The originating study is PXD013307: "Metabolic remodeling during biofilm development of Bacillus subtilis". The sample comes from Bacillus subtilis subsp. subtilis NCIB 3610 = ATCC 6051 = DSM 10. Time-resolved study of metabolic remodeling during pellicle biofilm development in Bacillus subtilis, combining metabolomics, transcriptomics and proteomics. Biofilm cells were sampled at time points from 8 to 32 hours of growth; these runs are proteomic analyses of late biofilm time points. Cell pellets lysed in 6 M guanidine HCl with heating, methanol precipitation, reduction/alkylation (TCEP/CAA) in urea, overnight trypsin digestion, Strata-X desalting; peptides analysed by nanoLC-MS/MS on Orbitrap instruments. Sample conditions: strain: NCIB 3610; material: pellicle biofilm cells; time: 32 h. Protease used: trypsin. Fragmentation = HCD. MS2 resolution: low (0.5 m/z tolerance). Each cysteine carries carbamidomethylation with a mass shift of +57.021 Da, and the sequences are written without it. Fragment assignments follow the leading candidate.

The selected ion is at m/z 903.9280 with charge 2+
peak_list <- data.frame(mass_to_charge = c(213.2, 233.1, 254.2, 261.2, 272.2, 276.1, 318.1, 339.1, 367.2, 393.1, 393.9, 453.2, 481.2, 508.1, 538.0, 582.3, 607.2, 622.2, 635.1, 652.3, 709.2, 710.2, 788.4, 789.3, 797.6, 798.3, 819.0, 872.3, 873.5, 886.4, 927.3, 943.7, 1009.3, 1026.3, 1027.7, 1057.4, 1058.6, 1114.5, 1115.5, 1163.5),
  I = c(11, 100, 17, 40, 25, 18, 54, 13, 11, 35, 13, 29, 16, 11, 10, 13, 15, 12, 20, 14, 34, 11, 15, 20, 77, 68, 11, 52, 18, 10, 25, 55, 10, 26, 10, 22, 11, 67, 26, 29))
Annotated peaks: y3 +AFR = 393.1; y4 +D = 508.1; y5 +N = 622.2; y6 +S = 709.2; y7 +Y = 872.3; y9 +NA = 1057.4; y10 +G = 1114.5; y14(2+) = 797.6; b2 +LV = 213.2; y3 iso1 = 393.9; y6 iso1 = 710.2; y7 iso1 = 873.5; y10 iso1 = 1115.5
Peptide: LVPYGYGNAYSNDAFR
Posterior probability: 0.99
Elemental formula: C83H115N21O25; Calculated monoisotopic mass: 1805.8373 Da; Precursor mass error: +2.3 ppm; Matched intensity: 36%; Bonds covered: 8 of 15; From protein: Uncharacterized protein YybN (yybN, P37490); Residues: 40-55; Neutral mass: 1805.841 Da; Cleavage: one end was not made by the enzyme; Order taken from the database: L1-V2, P3-Y6, N8-A9, A14-R16